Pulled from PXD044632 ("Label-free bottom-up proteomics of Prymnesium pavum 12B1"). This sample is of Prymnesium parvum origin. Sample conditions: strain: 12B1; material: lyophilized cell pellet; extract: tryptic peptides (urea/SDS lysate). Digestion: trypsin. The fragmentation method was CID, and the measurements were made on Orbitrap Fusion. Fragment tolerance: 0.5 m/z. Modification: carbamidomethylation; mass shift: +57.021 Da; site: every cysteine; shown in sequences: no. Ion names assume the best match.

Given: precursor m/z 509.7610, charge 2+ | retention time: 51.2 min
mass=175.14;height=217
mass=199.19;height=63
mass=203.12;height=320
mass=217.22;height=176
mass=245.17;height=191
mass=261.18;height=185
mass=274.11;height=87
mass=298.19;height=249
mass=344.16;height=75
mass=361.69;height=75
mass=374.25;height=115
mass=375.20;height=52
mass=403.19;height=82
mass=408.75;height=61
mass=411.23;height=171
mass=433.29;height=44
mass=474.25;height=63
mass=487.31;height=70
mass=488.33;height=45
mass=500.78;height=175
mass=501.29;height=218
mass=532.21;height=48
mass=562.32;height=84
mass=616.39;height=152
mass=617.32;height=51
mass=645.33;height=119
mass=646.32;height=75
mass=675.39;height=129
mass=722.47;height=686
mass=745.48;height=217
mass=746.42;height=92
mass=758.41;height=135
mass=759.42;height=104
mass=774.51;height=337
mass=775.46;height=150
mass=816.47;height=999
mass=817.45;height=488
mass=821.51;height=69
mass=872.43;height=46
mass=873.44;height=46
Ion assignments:
- a2, 175.14
- b2, 203.12
- y2, 261.18
- b3, 274.11
- y3, 374.25
- b4, 403.19
- y7++, 408.75
- y8++, 474.25
- y4, 487.31
- parent-H2O++, 500.78
- b5, 532.21
- y5, 616.39
- b6, 645.33
- y6, 745.48
- y6 13C, 746.42
- b7, 758.41
- y7, 816.47
- y7 13C, 817.45
- b8, 872.43
Leading candidate: AMAEELINK (99%)
Mods: none | Formula: C43H75N11O15S | Intensity explained: 54% | Bond coverage: 8 of 8 | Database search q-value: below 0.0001 | Taxon: Prymnesium parvum